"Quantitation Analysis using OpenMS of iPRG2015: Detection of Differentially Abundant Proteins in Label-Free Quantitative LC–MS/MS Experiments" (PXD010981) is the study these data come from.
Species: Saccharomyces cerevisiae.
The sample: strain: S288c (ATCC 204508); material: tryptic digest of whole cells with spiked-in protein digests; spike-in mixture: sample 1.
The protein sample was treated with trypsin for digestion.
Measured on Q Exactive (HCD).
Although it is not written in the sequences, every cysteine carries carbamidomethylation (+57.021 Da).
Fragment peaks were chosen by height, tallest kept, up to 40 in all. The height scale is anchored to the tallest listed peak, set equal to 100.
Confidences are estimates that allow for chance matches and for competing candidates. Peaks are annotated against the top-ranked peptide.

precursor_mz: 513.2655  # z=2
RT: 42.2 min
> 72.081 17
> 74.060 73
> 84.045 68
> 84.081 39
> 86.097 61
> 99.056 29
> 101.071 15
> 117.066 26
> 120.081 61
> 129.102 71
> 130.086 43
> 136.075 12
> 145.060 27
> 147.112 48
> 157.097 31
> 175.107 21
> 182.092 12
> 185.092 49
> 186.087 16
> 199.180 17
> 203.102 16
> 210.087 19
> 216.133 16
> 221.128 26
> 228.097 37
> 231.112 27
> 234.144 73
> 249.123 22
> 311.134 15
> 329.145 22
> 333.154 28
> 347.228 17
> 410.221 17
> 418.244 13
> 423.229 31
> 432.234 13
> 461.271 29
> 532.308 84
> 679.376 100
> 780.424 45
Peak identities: y6 at 679.376 | y5 at 532.308 | immonium T at 74.060 | y2 at 234.144 | y1-H2O at 129.102 | immonium F at 120.081 | immonium L/I at 86.097 | int. TT-H2O at 185.092 | y1 at 147.112 | y7 at 780.424 | y1-NH3 at 130.086 | immonium K-NH3 at 84.081 | b3-H2O at 228.097 | y4 at 461.271 | int. FAN at 333.154 | int. TF-H2O at 231.112 | b2 at 145.060 | a2 at 117.066 | int. TF-CO at 221.128 | int. TF at 249.123 | b4-H2O at 329.145 | int. TT-CO at 175.107 | y3 at 347.228 | int. AN at 186.087 | int. TT at 203.102 | y2-H2O at 216.133 | y8-H2O(2+) at 432.234
Putative peptide: GSTTFANISK
P(correct): 0.99
Formula: C44H72N12O16
Calculated mass: 1024.5189 Da
Precursor error: -2.4 ppm
Matched intensity: 79%
Cleavages seen: 8 of 9
Taxon: Saccharomyces cerevisiae
Precursor neutral mass: 1024.516 Da
Residues the ladder does not order: G1-S2